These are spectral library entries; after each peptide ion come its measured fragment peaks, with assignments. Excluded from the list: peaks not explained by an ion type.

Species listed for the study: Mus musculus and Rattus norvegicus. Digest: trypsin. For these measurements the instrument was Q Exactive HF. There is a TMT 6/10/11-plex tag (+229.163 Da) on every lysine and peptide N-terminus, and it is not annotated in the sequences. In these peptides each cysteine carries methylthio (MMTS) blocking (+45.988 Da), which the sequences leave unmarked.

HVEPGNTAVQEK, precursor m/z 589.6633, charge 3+
110.071	0.055 <imm(H)>
155.081	0.158 <int. PG>
230.169	1.000 <tag ion>
269.123	0.068 <int. PGN>
308.185	0.054 <y3-18^2+>
339.232	0.191 <a1>
367.227	0.659 <b1>
370.170	0.037 <int. PGNT>
376.274	0.565 <y1>
432.229	0.040 <b6^2+>
438.302	0.038 <a2>
466.296	0.304 <b2>
473.749	0.403 <b7-18^2+>
482.754	0.157 <b7^2+>
505.316	0.470 <y2>
509.270	0.041 <b8-18^2+>
509.771	0.044 <b8-18^2+ isotope>
567.344	0.049 <a3>
595.337	0.995 <b3>
615.364	0.043 <y3-18>
616.348	0.183 <y3-17>
633.374	0.531 <y3>
732.439	0.202 <y4>
803.478	0.047 <y5>
863.453	0.045 <b6>
1035.543	0.138 <b8>
Certainty: 99%